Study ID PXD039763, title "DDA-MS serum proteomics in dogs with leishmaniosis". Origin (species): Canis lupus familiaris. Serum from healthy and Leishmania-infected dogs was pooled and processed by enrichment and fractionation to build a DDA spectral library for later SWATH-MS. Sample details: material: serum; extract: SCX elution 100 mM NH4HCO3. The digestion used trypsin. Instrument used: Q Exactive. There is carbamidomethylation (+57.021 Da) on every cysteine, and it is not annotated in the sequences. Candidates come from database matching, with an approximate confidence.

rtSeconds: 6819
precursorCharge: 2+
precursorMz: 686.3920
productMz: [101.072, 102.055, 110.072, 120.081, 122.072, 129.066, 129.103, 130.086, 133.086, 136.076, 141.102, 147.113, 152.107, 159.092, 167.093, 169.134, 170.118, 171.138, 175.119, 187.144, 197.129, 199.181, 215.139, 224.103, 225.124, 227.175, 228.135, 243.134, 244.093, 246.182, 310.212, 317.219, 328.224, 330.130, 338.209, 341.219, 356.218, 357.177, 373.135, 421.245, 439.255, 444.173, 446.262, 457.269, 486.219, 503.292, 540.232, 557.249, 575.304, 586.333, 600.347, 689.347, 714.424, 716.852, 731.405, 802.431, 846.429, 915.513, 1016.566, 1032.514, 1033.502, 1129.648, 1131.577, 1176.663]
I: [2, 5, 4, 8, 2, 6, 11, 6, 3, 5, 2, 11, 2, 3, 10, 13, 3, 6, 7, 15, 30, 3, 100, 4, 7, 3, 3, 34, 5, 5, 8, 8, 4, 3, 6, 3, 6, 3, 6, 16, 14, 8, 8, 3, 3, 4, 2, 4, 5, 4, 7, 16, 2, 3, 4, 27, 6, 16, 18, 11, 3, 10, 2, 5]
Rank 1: EILTLLNEEAVK
ID confidence: 0.99
Modified residues: none | Formula: C61H106N14O21 | Calculated mass: 1370.7657 Da | Mass error: +2.7 ppm | Cleavages seen: 10 of 11 | Source protein: Alpha-2-macroglobulin (A2M, A0A8C0PDB0) | Location: 1166-1177 | Protein's organism: Canis lupus | Measured neutral mass: 1370.769 Da | Residues the ladder does not order: E1-I2
Labelled peaks:
102.055,a1
129.103,y1-H2O
130.086,y1-NH3
147.113,y1
199.181,internal IL-CO
215.139,a2
225.124,b2-H2O
227.175,internal IL
228.135,internal LN
243.134,b2
244.093,internal NE
246.182,y2
317.219,y3
328.224,a3
330.130,internal EEA
338.209,b3-H2O
341.219,internal LLN
356.218,b3
357.177,internal LNE
373.135,internal NEE
439.255,b4-H2O
444.173,internal NEEA
446.262,y4
457.269,b4
486.219,internal LNEE
575.304,y5
689.347,y6
802.431,y7
915.513,y8
1016.566,y9
1129.648,y10